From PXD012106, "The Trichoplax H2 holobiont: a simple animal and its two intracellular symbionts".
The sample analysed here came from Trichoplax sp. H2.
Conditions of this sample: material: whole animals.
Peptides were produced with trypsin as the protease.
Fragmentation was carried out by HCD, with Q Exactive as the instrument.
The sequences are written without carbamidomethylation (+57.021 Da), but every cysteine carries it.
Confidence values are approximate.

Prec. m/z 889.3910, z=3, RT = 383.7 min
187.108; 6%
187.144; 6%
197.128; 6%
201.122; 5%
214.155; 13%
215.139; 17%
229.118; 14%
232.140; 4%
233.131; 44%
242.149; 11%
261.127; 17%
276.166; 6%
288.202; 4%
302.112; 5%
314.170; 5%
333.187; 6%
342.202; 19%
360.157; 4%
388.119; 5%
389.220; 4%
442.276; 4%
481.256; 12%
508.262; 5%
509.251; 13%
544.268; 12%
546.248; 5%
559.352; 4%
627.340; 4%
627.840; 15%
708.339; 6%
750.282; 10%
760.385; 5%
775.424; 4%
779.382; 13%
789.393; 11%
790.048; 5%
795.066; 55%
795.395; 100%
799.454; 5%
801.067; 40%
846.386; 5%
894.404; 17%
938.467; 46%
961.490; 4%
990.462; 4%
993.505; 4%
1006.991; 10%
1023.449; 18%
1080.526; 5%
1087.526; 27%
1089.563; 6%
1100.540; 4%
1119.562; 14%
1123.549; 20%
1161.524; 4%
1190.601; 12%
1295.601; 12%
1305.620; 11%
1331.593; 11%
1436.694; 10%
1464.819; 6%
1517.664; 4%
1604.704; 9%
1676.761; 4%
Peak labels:
b2-CH4SO 197.128
a2 233.131
b2 261.127
y9 2+ 544.268
y4 546.248
b6 750.282
y6 760.385
y8 990.462
y17 2+ 1023.449
y9 1087.526
y11 1331.593
y12 1517.664
y13 1604.704
Call: M[Oxidation]IMNDELQASWDEPTETLMMHK - high, 85%; another sequence or form - very low, 15%
Precursor error: -0.8 ppm
Matched intensity: 22%
Source protein: Eukaryotic translation initiation factor 3 subunit C (TRIADDRAFT_57236, B3RYW2)
Protein positions: 782-803
Observed mass: 2665.151 Da
Stretches of unproven order: M1-I2, M3-D5, L7-A9, D12-E13, T15-E16, T17-L18, M19-K22